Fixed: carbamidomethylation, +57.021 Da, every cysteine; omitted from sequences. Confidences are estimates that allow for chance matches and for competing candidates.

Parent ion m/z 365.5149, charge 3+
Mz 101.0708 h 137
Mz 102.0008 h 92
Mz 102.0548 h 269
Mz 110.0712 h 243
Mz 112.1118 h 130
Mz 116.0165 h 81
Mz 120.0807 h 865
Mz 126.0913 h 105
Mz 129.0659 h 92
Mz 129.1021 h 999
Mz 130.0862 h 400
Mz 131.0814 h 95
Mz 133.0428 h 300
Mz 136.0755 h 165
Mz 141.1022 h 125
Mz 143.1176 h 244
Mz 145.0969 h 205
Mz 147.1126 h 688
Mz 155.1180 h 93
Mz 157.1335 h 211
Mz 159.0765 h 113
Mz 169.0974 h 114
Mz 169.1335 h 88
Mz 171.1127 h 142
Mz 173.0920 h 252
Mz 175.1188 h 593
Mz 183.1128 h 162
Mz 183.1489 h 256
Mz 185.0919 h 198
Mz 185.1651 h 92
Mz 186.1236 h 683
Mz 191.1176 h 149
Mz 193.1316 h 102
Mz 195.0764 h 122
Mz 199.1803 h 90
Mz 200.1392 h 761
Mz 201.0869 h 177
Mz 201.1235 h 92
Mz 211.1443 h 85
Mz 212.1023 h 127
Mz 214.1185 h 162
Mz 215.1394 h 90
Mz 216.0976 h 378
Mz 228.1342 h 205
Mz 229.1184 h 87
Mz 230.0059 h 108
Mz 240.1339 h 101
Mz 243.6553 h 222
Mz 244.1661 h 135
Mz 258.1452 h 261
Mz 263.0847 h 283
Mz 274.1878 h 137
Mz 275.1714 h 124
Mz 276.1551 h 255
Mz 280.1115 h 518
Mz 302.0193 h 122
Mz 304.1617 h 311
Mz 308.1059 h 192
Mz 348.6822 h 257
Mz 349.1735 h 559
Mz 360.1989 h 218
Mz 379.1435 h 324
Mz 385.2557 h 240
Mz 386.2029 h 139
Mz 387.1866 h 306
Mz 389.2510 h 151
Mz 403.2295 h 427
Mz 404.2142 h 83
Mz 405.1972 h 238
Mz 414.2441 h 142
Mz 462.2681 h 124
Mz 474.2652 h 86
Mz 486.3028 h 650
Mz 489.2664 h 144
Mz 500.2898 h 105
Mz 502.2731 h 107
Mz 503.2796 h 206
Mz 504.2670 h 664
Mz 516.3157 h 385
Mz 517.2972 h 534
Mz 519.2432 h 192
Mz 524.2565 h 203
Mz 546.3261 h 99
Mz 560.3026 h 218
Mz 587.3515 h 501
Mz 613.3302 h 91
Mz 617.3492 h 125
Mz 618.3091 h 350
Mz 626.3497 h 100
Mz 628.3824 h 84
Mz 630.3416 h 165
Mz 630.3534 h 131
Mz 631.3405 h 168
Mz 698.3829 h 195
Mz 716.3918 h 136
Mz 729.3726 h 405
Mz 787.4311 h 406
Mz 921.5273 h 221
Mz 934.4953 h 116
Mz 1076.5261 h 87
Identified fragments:
* 147.1126 = y1+
* 389.2510 = y3+
* 486.3028 = y4+
* 243.6553 = y4++
* 587.3515 = y5+
* 716.3918 = y6+
* 787.4311 = y7+
* 934.4953 = y8+
* 308.1059 = b2+
* 379.1435 = b3+
* 129.1021 = y1-H2O+
* 130.0862 = y1-NH3+
* 698.3829 = y6-H2O+
* 133.0428 = a1+
* 280.1115 = a2+
* 102.0548 = immonium E
* 120.0807 = immonium F
Matches:
  CFAETPNKK [0.99]
PTMs: only the fixed ones
Elemental formula: C47H75N13O15S
Calculated mass: 1093.5226 Da
Matched intensity: 29%
Bonds covered: 7 of 8
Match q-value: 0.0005

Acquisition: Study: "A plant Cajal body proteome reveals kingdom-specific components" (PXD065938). Origin (species): Nicotiana benthamiana. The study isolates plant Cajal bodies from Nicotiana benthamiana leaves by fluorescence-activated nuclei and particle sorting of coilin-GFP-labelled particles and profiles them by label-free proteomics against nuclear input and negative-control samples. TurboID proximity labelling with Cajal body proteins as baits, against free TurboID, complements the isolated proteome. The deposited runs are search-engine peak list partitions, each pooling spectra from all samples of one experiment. Recorded for this sample: material: leaf nuclear fractions and isolated Cajal bodies; extract: fluorescence-activated sorted nuclei and particles, crosslink reversed; method: label-free, Orbitrap Exploris 480, top20 HCD; pooled peak list. Protease: trypsin. These are deconvoluted peaks, so an ion of higher charge, the precursor included, can appear at its 1+ m/z.